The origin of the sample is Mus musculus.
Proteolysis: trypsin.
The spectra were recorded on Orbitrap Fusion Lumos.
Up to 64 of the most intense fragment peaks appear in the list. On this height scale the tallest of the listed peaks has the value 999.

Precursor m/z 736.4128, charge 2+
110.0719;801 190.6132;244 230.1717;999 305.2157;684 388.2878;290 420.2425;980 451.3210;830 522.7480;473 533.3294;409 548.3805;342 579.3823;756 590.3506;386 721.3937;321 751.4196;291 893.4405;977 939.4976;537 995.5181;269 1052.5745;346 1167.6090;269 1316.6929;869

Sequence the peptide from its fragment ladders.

The precursor appears at m/z 736.4128 with charge 2+; its neutral mass is 1470.811 Da.

y series, reading in from the C-terminus, initial value water plus a proton (19.018):
y1 451.3210: +432.3032 = K(+304.21)
y2 579.3823: +128.0613 = Q
y4 751.4196: +172.0373 = a gap that may be D + G (this step gives no order)
y6 939.4976: +188.0780 = a gap that may be G + M, or S + T (this step gives no order)
y7 1052.5745: +113.0769 = L/I
MH+ exceeds the last y ion by 419.24, corresponding to D with the terminal +304.21

b-ion ladder, read starting at the N-terminus, from a single proton (1.007):
b1 420.2425: +419.2352 = D with the terminal +304.21
b2 533.3294: +113.0869 = L/I
b3 590.3506: +57.0212 = G
b4 721.3937: +131.0431 = M
b6 893.4405: +172.0468 = a gap that may be D + G (this step gives no order)
Delta mass, final b ion to full peptide (MH+ minus water): 560.37 = a gap that may be K(+304.21) + Q (this step gives no order)

The steps fix [TMTpro]-DLGM<172.0468>QK[TMTpro], where a mass stands for residues that they leave open. Each L may be isoleucine.

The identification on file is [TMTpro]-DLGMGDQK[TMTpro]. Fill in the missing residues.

172.0468 Da is GD, whose residues add up to 172.048.
Its calculated mass is 1470.800 Da, and the precursor gives 1470.811.

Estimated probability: 0.99
Fragment matches: 420.2425 b1 | 893.4405 b6 | 451.3210 y1 | 579.3823 y2 | 305.2157 intact tag | 939.4976 y6 | 533.3294 b2 | 590.3506 b3 | 1052.5745 y7 | 721.3937 b4 | 751.4196 y4